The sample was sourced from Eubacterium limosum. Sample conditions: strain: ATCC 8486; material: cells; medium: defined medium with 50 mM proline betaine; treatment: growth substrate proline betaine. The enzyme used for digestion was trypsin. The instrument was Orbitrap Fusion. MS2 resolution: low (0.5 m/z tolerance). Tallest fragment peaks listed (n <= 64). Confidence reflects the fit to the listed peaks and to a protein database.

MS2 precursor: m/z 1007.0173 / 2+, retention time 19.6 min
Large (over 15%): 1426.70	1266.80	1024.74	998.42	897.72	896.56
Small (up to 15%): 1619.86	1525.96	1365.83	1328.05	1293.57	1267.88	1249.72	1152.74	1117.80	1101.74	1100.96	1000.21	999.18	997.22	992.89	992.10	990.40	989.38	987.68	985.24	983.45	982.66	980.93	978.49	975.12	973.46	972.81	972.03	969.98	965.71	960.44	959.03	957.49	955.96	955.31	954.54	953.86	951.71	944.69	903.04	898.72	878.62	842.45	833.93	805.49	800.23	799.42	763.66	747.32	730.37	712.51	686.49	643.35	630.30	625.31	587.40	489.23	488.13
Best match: SNQGTC(+57.02)VNQKPLVVQGQR
Confidence: 0.99
Modified residues: carbamidomethylation on C6 | Chemical formula: C82H141N29O28S | Calculated monoisotopic mass: 2012.0222 Da | Error: -1.0 ppm | Bonds covered: 8 of 17 | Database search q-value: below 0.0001 | Source protein: DNA-directed RNA polymerase subunit beta (rpoB, A0AAC9W5P9) | Residues: 739-756 | Taxon: Eubacterium limosum | Precursor neutral mass: 2012.020 Da | Residues the ladder does not order: S1-C6, V14-R18
What each peak is: 587.40 y5, 630.30 b6-H2O, 686.49 y6, 730.37 b7-NH3, 747.32 b7, 763.66 y13(2+) or b14(2+), 799.42 y7, 800.23 y7 M+1, 878.62 y8-H2O, 896.56 y8, 897.72 y8 M+1, 989.38 b9, 990.40 b9 M+1, 1024.74 y9, 1152.74 y10, 1249.72 y11-NH3, 1266.80 y11, 1267.88 y11 M+1, 1365.83 y12, 1426.70 b13